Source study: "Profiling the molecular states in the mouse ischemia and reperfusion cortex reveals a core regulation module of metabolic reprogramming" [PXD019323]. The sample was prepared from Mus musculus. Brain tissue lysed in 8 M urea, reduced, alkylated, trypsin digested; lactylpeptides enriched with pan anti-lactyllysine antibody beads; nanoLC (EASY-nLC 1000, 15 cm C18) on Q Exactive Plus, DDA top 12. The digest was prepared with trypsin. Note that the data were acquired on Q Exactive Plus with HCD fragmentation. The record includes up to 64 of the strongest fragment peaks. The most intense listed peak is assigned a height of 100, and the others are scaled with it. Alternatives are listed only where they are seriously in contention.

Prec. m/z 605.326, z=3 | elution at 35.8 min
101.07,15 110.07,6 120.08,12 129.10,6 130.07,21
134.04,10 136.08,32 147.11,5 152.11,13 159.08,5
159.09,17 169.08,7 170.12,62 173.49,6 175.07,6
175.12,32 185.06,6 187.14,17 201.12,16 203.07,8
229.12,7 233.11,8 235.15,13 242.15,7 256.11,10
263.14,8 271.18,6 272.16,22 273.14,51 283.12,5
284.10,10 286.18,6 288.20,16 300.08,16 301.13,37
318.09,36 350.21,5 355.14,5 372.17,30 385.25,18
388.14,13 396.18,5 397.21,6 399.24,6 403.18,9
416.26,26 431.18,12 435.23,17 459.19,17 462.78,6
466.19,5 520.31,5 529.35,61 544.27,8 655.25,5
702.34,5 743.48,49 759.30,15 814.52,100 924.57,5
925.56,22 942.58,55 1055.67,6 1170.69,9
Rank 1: NWASGQDLQAK(+86.04)LQLR
Reliability: 90%
Not ruled out: -
Elemental formula: C79H128N24O25; Calculated monoisotopic mass: 1812.9482 Da; Explained intensity: 58%; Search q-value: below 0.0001; Protein: NADH dehydrogenase [ubiquinone] 1 alpha subcomplex subunit 7 (Ndufa7, Q9Z1P6); Protein positions: 13-27; Precursor neutral mass: 1812.956 Da
Labelled peaks:
814.52 → y_6
529.35 → y_4
942.58 → y_7
273.14 → a_2
743.48 → y_5
301.13 → b_2
175.12 → y_1
372.17 → b_3
416.26 → y_3
925.56 → y_7-NH3
159.09 → imm W
288.20 → y_2
201.12 → int(DL-CO)
101.07 → imm Q
759.30 → b_7
388.14 → int(SGQD)
284.10 → b_2-NH3
1170.69 → y_9
229.12 → int(DL)
242.15 → int(LQ)
1055.67 → y_8
399.24 → y_3-NH3
271.18 → y_2-NH3
286.18 → int(AK(+86.04))
159.08 → int(AS)
283.12 → b_2-H2O
355.14 → b_3-NH3